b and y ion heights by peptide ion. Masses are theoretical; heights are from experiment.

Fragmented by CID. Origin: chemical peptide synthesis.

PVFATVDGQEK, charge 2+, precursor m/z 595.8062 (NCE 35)
197.1284:17 <b(2)>,276.1554:2 <y(2)>,288.6348:1 <y(5)²⁺>,338.1690:1 <y(6)²⁺>,344.1969:19 <b(3)>,404.2140:2 <y(3)>,415.2340:18 <b(4)>,424.2114:1 <y(8)²⁺>,461.2354:15 <y(4)>,516.2817:21 <b(5)>,
547.2798:1 <y(10)²⁺>,576.2624:46 <y(5)>,615.3501:8 <b(6)>,675.3308:31 <y(6)>,730.3770:11 <b(7)>,776.3785:45 <y(7)>,787.3985:1 <b(8)>,847.4156:34 <y(8)>,915.4570:3 <b(9)>,994.4840:100 <y(9)>,
1044.4996:7 <b(10)>,1093.5524:5 <y(10)>

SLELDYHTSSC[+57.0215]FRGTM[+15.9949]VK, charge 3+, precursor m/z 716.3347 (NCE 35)
201.1234:1 <b(2)>,246.1812:2 <y(2)>,276.1465:1 <y(5)²⁺>,330.1660:14 <b(3)>,354.1971:1 <y(6)²⁺>,393.2166:1 <y(3)>,443.2500:5 <b(4)>,480.2271:2 <b(8)²⁺>,494.2643:2 <y(4)>,507.7466:3 <y(8)²⁺>,
551.2626:5 <y(9)²⁺>,551.2858:5 <y(5)>,558.2770:10 <b(5)>,567.2591:4 <b(10)²⁺>,594.7786:15 <y(10)²⁺>,645.3025:39 <y(11)²⁺>,647.2744:2 <b(11)²⁺>,707.3868:46 <y(6)>,721.3403:1 <b(6)>,795.3636:67 <y(13)²⁺>,
798.8592:2 <b(13)²⁺>,827.3699:2 <b(14)²⁺>,852.8771:74 <y(14)²⁺>,854.4553:20 <y(7)>,858.3992:9 <b(7)>,877.8938:19 <b(15)²⁺>,909.4191:68 <y(15)²⁺>,951.4114:4 <b(16)²⁺>,959.4469:7 <b(8)>,973.9404:100 <y(16)²⁺>,
1000.9457:5 <b(17)²⁺>,1014.4860:2 <y(8)>,1030.4824:2 <y(17)²⁺>,1046.4789:2 <b(9)>,1101.5179:1 <y(9)>,1133.5110:2 <b(10)>,1188.5500:3 <y(10)>,1289.5977:2 <y(11)>,1293.5416:1 <b(11)>

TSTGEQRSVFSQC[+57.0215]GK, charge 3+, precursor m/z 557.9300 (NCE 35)
189.0870:7 <b(2)>,204.1343:1 <y(2)>,290.1314:2 <y(5)²⁺>,290.1347:2 <b(3)>,347.1561:1 <b(4)>,363.6656:15 <y(6)²⁺>,364.1649:15 <y(3)>,380.6828:1 <b(7)²⁺>,413.1998:1 <y(7)²⁺>,424.1989:3 <b(8)²⁺>,
473.7331:28 <b(9)²⁺>,476.1987:2 <b(5)>,492.2235:3 <y(4)>,547.2673:7 <b(10)²⁺>,579.2555:11 <y(5)>,590.7833:1 <b(11)²⁺>,598.7957:10 <y(10)²⁺>,604.2573:1 <b(6)>,654.8126:1 <b(12)²⁺>,663.3170:6 <y(11)²⁺>,
691.8277:46 <y(12)²⁺>,726.3239:58 <y(6)>,734.8279:2 <b(13)²⁺>,742.3516:100 <y(13)²⁺>,760.3584:1 <b(7)>,763.3386:4 <b(14)²⁺>,785.8676:11 <y(14)²⁺>,825.3923:2 <y(7)>,847.3904:1 <b(8)>,912.4244:1 <y(8)>,
946.4589:3 <b(9)>,1093.5272:1 <b(10)>

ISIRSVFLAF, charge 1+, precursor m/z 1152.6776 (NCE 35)
350.2074:1 <y(3)>,470.3085:18 <b(4)>,497.2758:1 <y(4)>,557.3406:8 <b(5)>,596.3442:2 <y(5)>,656.4090:6 <b(6)>,683.3763:1 <y(6)>,803.4774:13 <b(7)>,839.4774:13 <y(7)>,916.5615:30 <b(8)>,
952.5615:21 <y(8)>,987.5986:100 <b(9)>,1039.5935:5 <y(9)>

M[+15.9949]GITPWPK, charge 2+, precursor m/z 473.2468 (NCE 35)
147.1128:2 <y(1)>,205.0641:13 <b(2)>,244.1656:17 <y(2)>,264.1525:1 <y(4)²⁺>,314.6763:2 <y(5)²⁺>,318.1482:56 <b(3)>,371.2183:1 <y(6)²⁺>,419.1959:17 <b(4)>,430.2449:3 <y(3)>,516.2487:1 <b(5)>,
527.2977:32 <y(4)>,628.3453:100 <y(5)>,702.3279:15 <b(6)>,741.4294:11 <y(6)>,798.4509:12 <y(7)>,799.3807:6 <b(7)>

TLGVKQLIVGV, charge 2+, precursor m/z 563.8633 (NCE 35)
175.1077:12 <y(2)>,215.1390:14 <b(2)>,272.1605:5 <b(3)>,274.1761:34 <y(3)>,314.1949:1 <b(6)²⁺>,371.2289:17 <b(4)>,387.2602:10 <y(4)>,427.2789:14 <b(8)²⁺>,428.2867:1 <y(8)²⁺>,456.7975:5 <y(9)²⁺>,
476.8131:60 <b(9)²⁺>,499.3239:3 <b(5)>,500.3443:3 <y(5)>,505.3239:76 <b(10)²⁺>,513.3395:2 <y(10)²⁺>,627.3824:3 <b(6)>,628.4028:3 <y(6)>,740.4665:19 <b(7)>,756.4978:20 <y(7)>,853.5505:100 <b(8)>,
855.5662:3 <y(8)>,912.5877:44 <y(9)>,952.6190:55 <b(9)>,1009.6404:8 <b(10)>

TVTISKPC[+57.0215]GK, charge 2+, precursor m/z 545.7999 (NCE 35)
201.1234:10 <b(2)>,204.1343:1 <y(2)>,302.1711:9 <b(3)>,315.6947:1 <b(6)²⁺>,364.1649:1 <y(3)>,364.2211:1 <b(7)²⁺>,395.2180:2 <y(7)²⁺>,415.2551:3 <b(4)>,444.2364:1 <b(8)²⁺>,445.7419:100 <y(8)²⁺>,
461.2177:18 <y(4)>,472.7471:1 <b(9)²⁺>,495.2761:4 <y(9)²⁺>,502.2871:3 <b(5)>,589.3126:10 <y(5)>,630.3821:1 <b(6)>,676.3447:43 <y(6)>,727.4349:1 <b(7)>,789.4287:14 <y(7)>,887.4655:1 <b(8)>,
890.4764:46 <y(8)>,944.4870:2 <b(9)>,989.5448:1 <y(9)>

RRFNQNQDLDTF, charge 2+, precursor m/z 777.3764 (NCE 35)
267.1339:1 <y(2)>,313.2095:1 <b(2)>,382.1609:1 <y(3)>,408.7148:2 <b(6)²⁺>,460.2779:1 <b(3)>,472.7441:3 <b(7)²⁺>,530.2576:69 <b(8)²⁺>,574.3209:1 <b(4)>,586.7996:3 <b(9)²⁺>,610.2719:1 <y(5)>,
644.3130:100 <b(10)²⁺>,694.8369:4 <b(11)²⁺>,699.3259:1 <y(11)²⁺>,702.3794:8 <b(5)>,738.3304:1 <y(6)>,816.4224:1 <b(6)>,852.3734:1 <y(7)>,944.4809:1 <b(7)>,980.4319:1 <y(8)>,1059.5078:1 <b(8)>,
1094.4749:1 <y(9)>,1172.5919:1 <b(9)>,1241.5433:1 <y(10)>,1287.6189:1 <b(10)>,1388.6665:1 <b(11)>,1397.6444:1 <y(11)>

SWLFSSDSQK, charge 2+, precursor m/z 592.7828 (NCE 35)
274.1186:66 <b(2)>,275.1714:6 <y(2)>,326.1508:1 <y(6)²⁺>,362.2034:5 <y(3)>,387.2027:38 <b(3)>,399.6851:1 <y(7)²⁺>,456.2271:4 <y(8)²⁺>,477.2303:6 <y(4)>,534.2711:20 <b(4)>,549.2667:3 <y(9)²⁺>,
564.2624:16 <y(5)>,621.3031:8 <b(5)>,651.2944:51 <y(6)>,708.3351:3 <b(6)>,798.3629:100 <y(7)>,823.3621:4 <b(7)>,910.3941:2 <b(8)>,911.4469:100 <y(8)>,1038.4528:4 <b(9)>

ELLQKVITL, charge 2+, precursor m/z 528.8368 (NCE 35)
233.1496:100 <y(2)>,243.1339:17 <b(2)>,287.2021:1 <y(5)²⁺>,346.2336:13 <y(3)>,351.2314:5 <y(6)²⁺>,356.2180:9 <b(3)>,356.2236:9 <b(6)²⁺>,407.7735:34 <y(7)²⁺>,412.7657:2 <b(7)²⁺>,445.3021:21 <y(4)>,
463.2895:47 <b(8)²⁺>,484.2766:13 <b(4)>,573.3970:51 <y(5)>,612.3715:3 <b(5)>,701.4556:37 <y(6)>,711.4399:9 <b(6)>,814.5397:28 <y(7)>,824.5240:67 <b(7)>,925.5717:17 <b(8)>,927.6237:1 <y(8)>